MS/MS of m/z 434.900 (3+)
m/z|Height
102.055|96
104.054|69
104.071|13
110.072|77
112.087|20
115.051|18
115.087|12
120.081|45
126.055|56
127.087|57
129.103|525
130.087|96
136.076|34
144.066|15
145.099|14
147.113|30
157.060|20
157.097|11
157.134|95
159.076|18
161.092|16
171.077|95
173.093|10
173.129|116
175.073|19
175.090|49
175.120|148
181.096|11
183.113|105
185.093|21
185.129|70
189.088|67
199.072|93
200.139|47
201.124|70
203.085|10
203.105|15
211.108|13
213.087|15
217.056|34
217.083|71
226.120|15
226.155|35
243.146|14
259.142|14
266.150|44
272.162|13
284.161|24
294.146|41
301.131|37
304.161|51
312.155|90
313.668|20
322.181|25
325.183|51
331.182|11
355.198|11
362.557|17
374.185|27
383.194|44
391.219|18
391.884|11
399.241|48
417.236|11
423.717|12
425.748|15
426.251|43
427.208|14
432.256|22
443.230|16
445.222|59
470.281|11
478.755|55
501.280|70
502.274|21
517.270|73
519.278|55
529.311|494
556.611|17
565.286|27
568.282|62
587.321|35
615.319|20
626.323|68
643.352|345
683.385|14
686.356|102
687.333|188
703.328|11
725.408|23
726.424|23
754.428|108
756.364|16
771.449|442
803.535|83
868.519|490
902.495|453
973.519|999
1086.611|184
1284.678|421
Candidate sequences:
#1 ESIAMKNPKER 0.99
Modified residues: none; Share of listed intensity explained: 59%; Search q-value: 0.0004; Source protein: Structural maintenance of chromosomes protein 1A (SMC1A, Q14683); Protein positions: 141-151; Stretches of unproven order: none
Assignments: 102.055 a1, 104.054 imm M, 112.087 imm R-17, 157.134 internal IA-28, 173.129 internal SI-28, 175.090 internal AM-28, 175.120 y1, 183.113 internal SI-18, 185.129 internal IA, 189.088 a2, 199.072 b2-18, 201.124 internal SI, 203.085 internal AM, 217.083 b2, 226.155 internal PK, 243.146 internal KN, 272.162 internal SIA, 304.161 y2, 312.155 b3-18, 313.668 y5-17^2, 322.181 y5^2, 325.183 y8^3, 331.182 internal AMK, 355.198 internal PKE, 374.185 internal MKN, 383.194 b4-18, 391.884 y10^3, 427.208 b8-18^2, 432.256 y3, 443.230 y7-17^2, 445.222 internal AMKN, 478.755 y8-17^2, 529.311 y4, 587.321 y10^2, 626.323 y5-17, 643.352 y5, 754.428 y6-17, 756.364 b7-18, 771.449 y6, 902.495 y7, 973.519 y8, 1086.611 y9

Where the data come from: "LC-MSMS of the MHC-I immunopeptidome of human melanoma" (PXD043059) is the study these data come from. The origin of the sample is Homo sapiens. Sample conditions: extract: MHC class I immunoprecipitated peptides. No protease was used to prepare these peptides. Which instrument? orbitrap.